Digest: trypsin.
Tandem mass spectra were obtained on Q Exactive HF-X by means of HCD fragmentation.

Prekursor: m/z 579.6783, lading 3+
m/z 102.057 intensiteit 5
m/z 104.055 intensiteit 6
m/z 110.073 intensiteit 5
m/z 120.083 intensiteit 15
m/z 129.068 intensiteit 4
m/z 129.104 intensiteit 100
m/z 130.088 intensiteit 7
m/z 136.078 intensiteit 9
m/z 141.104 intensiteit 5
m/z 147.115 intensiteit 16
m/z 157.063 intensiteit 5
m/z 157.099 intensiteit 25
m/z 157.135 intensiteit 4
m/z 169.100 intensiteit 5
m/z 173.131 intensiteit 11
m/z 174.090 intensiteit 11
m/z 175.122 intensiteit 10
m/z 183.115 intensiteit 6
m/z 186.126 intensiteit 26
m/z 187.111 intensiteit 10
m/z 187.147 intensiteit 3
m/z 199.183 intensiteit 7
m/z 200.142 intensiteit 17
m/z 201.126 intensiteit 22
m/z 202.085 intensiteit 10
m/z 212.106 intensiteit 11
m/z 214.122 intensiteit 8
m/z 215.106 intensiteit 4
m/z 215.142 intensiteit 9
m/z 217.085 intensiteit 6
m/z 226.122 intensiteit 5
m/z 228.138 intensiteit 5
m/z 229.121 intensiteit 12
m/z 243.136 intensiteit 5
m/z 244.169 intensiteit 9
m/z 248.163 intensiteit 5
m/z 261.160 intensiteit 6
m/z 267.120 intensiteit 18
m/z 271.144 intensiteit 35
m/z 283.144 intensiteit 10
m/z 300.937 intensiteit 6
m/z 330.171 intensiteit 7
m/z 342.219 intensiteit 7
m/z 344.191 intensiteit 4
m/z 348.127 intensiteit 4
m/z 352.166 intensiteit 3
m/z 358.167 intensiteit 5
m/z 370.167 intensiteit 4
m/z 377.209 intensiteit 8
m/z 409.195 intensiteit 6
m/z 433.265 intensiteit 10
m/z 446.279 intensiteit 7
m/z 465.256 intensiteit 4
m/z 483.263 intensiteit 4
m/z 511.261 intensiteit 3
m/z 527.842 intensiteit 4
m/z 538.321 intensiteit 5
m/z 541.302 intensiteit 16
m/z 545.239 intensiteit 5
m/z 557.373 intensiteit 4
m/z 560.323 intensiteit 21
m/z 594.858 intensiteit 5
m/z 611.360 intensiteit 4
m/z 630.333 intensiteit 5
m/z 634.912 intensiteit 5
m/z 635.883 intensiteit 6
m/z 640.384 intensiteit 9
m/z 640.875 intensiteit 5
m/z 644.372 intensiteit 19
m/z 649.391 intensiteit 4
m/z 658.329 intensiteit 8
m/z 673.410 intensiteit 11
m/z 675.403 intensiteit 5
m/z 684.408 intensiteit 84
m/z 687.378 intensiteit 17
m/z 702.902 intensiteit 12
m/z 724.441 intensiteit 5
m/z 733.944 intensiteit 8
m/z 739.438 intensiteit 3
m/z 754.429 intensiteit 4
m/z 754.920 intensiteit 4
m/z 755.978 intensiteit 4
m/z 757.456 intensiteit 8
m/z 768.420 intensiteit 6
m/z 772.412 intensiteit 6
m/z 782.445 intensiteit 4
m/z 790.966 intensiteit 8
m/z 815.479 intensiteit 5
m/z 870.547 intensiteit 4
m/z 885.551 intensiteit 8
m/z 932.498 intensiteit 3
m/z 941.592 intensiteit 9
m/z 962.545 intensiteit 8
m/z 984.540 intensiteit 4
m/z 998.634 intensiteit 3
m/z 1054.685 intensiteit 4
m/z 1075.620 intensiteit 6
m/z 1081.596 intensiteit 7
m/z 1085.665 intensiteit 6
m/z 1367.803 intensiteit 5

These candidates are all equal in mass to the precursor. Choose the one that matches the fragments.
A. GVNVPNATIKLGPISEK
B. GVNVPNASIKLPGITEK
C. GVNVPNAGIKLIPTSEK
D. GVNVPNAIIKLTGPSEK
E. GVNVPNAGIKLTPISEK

Candidate B: GVNVPNASIKLPGITEK.

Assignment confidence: 0.99
Interpreted peaks: 129.104 = a2, 684.408 = y13^2, 271.144 = b3, 157.099 = b2, 644.372 = y6, 147.115 = y1, 283.144 = int. PNA, 757.456 = y7, 733.944 = y14^2, 790.966 = y15^2, 885.551 = y8, 377.209 = y3, 130.088 = y1-NH3, 1085.665 = y10, 635.883 = y12^2, 675.403 = y13-H2O^2, 102.057 = imm. E, 1367.803 = y13, 538.321 = b11-H2O^2, 782.445 = y15-NH3^2, 483.263 = int. PNASI, 611.360 = int. PNASIK, 739.438 = y7-H2O, 998.634 = y9